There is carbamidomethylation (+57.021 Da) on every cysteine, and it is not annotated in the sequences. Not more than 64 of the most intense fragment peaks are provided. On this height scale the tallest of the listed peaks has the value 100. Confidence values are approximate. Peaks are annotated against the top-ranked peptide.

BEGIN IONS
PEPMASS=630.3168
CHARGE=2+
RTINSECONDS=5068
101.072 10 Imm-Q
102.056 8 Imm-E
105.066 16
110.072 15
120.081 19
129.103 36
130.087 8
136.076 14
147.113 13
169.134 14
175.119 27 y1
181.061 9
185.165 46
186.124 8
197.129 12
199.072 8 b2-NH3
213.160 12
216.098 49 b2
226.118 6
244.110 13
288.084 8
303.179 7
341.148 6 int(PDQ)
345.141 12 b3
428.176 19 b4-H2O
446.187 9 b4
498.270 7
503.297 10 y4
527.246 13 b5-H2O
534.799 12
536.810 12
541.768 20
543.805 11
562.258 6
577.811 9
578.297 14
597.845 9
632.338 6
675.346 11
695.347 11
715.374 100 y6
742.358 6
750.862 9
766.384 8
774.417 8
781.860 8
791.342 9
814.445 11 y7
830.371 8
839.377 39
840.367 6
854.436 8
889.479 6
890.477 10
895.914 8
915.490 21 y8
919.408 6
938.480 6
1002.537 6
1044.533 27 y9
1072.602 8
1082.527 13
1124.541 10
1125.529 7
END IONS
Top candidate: SQETVPDQLSR
Confidence: 99%
Modified residues: none | Calculated monoisotopic mass: 1258.6153 Da | Error: +2.9 ppm | Explained intensity: 36% | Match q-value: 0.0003 | Order not shown by the fragments: S1-Q2, P6-D7, Q8-S10

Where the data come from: The sample: organism: Synechococcus; treatment: cyanophage infection. Protein digestion was performed with trypsin. These are HCD spectra acquired on Q Exactive.